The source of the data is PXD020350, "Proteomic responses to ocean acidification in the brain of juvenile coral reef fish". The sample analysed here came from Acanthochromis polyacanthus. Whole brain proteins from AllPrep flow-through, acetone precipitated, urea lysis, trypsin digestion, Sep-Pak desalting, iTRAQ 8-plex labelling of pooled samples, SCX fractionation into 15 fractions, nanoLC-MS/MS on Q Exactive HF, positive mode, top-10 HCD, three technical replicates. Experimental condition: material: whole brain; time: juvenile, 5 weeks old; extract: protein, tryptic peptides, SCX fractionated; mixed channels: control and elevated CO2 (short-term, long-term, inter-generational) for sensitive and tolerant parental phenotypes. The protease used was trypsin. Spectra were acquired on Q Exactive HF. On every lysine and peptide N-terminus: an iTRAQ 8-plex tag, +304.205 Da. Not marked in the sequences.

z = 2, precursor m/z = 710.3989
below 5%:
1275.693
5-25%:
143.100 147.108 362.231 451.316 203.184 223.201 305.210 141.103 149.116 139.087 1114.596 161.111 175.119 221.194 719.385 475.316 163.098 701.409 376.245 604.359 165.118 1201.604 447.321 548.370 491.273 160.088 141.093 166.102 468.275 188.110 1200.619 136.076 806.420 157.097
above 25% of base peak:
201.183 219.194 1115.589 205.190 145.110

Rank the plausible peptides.
1) GIEDSYK | 99%

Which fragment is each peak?
ion	m/z
b1	362.23
y1	451.32
intact tag	305.21
b4	719.39
b2	475.32
y3	701.41
b3	604.36
a2	447.32
immonium Y	136.08
b5	806.42

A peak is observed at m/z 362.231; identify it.
Ion b1 is the peak at m/z 362.231: the first residue (G), charge 1+.

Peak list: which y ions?
y1 and y3.